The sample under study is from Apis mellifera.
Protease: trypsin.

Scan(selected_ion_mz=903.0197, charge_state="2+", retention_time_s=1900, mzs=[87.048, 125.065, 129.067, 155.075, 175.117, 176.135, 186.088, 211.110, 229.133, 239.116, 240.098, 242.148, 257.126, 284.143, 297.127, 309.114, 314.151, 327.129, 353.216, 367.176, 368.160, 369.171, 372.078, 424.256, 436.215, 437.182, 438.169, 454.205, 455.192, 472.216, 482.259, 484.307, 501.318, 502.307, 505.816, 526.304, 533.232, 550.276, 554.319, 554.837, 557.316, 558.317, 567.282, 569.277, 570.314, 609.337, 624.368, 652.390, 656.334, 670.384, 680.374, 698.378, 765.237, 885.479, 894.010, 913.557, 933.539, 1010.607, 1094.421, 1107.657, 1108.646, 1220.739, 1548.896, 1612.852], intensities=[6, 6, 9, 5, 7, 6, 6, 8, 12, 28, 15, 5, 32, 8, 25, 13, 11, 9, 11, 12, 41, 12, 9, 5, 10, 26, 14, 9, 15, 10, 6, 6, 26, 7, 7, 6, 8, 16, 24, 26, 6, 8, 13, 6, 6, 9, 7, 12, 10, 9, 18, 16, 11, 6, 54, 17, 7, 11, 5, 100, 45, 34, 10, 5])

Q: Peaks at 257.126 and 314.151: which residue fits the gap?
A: The distance between the peaks is 57.025, which fits the residue mass of glycine (G), 57.021.

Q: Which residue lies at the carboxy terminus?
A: Arginine, symbol R.

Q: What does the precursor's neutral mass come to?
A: The neutral mass is 1804.025 Da, from (m/z − 1.00728) × 2.

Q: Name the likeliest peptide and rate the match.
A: QQGASILPPALLDNLVR
Reliability: secure

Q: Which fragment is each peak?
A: 1107.657 = y10, 894.010 = precursor-H2O++, 1108.646 = y10 isotope, 368.160 = b4-NH3, 1220.739 = y11, 257.126 = b2, 239.116 = b2-H2O, 501.318 = y4, 297.127 = b3-NH3, 554.319 = y10++, 680.374 = b7-H2O, 913.557 = y8, 698.378 = b7, 240.098 = b2-NH3, 455.192 = b5-NH3, 567.282 = b6-H2O, 229.133 = a2, 367.176 = b4-H2O, 1010.607 = y9, 314.151 = b3, 1548.896 = y15, 472.216 = b5, 129.067 = int GA, 454.205 = b5-H2O, 670.384 = a7, 505.816 = y9++, 175.117 = y1, 186.088 = int QG, 1612.852 = b16-H2O

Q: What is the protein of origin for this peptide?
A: Probable serine/threonine-protein kinase kinX (LOC100577919, A0A7M7L9E8), residues 158 to 174.

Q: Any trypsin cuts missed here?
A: No missed cleavages.

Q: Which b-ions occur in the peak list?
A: b2, b3, b5 and b7.

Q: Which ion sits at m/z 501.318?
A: m/z 501.318 is identified as y4, representing the last 4 residues (NLVR), charge 1+.